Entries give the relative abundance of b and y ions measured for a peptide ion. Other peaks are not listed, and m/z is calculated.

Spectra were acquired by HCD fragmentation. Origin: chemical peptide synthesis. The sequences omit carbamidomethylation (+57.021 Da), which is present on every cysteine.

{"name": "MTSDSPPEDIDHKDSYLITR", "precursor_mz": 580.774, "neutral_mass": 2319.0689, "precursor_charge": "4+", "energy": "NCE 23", "masses": [175.119, 233.095, 276.167, 389.251, 498.280, 502.335, 522.186, 566.809, 567.953, 600.304, 624.323, 629.315, 667.657, 680.865, 696.668, 730.350, 738.378, 802.899, 851.426, 899.952, 943.468, 1000.982], "heights": [2, 37, 2, 9, 3, 4, 4, 13, 4, 66, 7, 41, 12, 4, 100, 73, 17, 4, 40, 26, 11, 4], "ann": ["y1", "b2", "y2", "y3", "y8^2", "y4", "b5", "y9^2", "y14^3", "y15^3", "y10^2", "y16^3", "y17^3", "y11^2", "y18^3", "y19^3", "y12^2", "y13^2", "y14^2", "y15^2", "y16^2", "y17^2"]}

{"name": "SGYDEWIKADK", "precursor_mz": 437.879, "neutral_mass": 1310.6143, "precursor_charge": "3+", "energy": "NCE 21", "masses": [145.061, 147.113, 231.140, 262.140, 287.682, 308.124, 333.177, 380.721, 423.151, 445.243, 461.272, 502.756, 552.194, 574.356, 583.262, 584.288, 612.798, 738.273, 760.435, 851.357, 889.478, 1004.505], "heights": [20, 4, 1, 1, 1, 3, 3, 4, 2, 9, 5, 48, 1, 5, 1, 100, 74, 1, 5, 1, 3, 3], "ann": ["b2", "y1", "y4^2", "y2", "y5^2", "b3", "y3", "y6^2", "b4", "y7^2", "y4", "y8^2", "b5", "y5", "b10^2", "y9^2", "y10^2", "b6", "y6", "b7", "y7", "y8"]}

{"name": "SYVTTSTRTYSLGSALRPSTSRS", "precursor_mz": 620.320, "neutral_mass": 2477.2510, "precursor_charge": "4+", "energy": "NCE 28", "masses": [106.050, 251.103, 350.171, 451.219, 487.773, 531.289, 559.799, 580.311, 613.994, 616.341, 634.315, 643.005, 659.857, 676.687, 677.016, 710.370, 710.699, 741.389, 743.393, 791.913, 797.747], "heights": [3, 31, 5, 2, 1, 1, 8, 1, 5, 5, 2, 12, 5, 28, 25, 95, 96, 2, 100, 1, 2], "ann": ["y1", "b2", "b3", "b4", "y9^2", "y10^2", "y11^2", "y16^3", "y17^3", "y12^2", "y6", "y18^3", "y13^2", "y19^3", "b19^3", "y20^3", "b20^3", "y14^2", "y21^3", "y15^2", "y22^3"]}

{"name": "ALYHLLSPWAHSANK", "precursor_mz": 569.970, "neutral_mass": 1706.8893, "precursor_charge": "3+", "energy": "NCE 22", "masses": [147.113, 185.128, 261.156, 278.646, 314.164, 348.192, 419.225, 448.255, 455.730, 485.251, 499.246, 541.295, 555.788, 556.284, 576.814, 598.335, 612.330, 627.321, 645.343, 680.860, 711.419, 762.391, 781.399, 798.451, 813.400, 910.453], "heights": [22, 21, 8, 27, 21, 10, 29, 13, 80, 35, 45, 27, 78, 90, 12, 41, 63, 60, 13, 100, 12, 72, 49, 46, 11, 10], "ann": ["y1", "b2", "y2", "y5^2", "y6^2", "b3", "y4", "b8^2", "y8^2", "b4", "y9^2", "b9^2", "y10^2", "y5", "b10^2", "b5", "y11^2", "y6", "b11^2", "y12^2", "b6", "y13^2", "b14^2", "b7", "y7", "y8"]}